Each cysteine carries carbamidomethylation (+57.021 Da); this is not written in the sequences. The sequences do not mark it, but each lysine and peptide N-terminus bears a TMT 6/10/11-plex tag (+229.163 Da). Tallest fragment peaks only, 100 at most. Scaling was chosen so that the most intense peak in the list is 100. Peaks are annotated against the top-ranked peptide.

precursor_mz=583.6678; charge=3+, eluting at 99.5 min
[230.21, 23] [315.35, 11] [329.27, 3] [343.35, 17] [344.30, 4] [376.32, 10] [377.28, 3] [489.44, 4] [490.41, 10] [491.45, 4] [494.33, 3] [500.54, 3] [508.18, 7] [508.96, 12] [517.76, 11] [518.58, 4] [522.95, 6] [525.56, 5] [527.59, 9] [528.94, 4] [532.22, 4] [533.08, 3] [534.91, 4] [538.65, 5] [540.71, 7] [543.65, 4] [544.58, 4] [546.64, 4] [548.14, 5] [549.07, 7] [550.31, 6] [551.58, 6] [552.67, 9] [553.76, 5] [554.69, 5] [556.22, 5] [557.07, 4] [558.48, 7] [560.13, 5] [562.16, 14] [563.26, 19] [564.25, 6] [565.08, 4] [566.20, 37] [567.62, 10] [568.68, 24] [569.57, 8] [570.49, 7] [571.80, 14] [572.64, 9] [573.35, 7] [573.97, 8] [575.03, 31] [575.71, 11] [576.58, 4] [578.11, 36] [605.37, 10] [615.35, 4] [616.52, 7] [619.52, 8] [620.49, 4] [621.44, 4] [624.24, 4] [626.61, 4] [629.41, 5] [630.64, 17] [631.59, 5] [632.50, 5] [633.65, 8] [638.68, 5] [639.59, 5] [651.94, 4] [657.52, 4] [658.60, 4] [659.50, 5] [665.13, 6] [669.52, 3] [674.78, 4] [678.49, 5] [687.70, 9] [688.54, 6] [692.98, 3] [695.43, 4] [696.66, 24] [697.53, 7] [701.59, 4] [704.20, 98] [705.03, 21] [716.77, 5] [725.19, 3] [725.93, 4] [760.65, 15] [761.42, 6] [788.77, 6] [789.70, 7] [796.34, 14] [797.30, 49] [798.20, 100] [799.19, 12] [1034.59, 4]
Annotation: 704.20 y11++ | 566.20 b9++ | 578.11 parent-H2O+++ | 696.66 b5 | 563.26 y8++ | 343.35 b1 | 630.64 b10++ | 315.35 a1 | 490.41 y2 | 376.32 y1 | 687.70 b11++ | 527.59 y7++ | 619.52 y3 | 697.53 b5 isotope | 491.45 y2 isotope | 620.49 y3 isotope | 377.28 y1 isotope
Possible peptides:
* LPANALLGEENK + a sodium ion in place of a proton (+21.982 Da) (site open) 0.35
* none of these 0.65
Observed mass: 1747.982 Da

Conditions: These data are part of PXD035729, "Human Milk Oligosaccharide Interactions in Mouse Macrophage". Sample source (organism): Mus musculus. Experimental condition: strain: RAW 264.7; material: macrophage cells; extract: streptavidin enrichment of probe-crosslinked proteins. Digestion was done with trypsin. The data were collected using CID fragmentation. Low-resolution MS/MS; allow 0.5 m/z on fragment masses.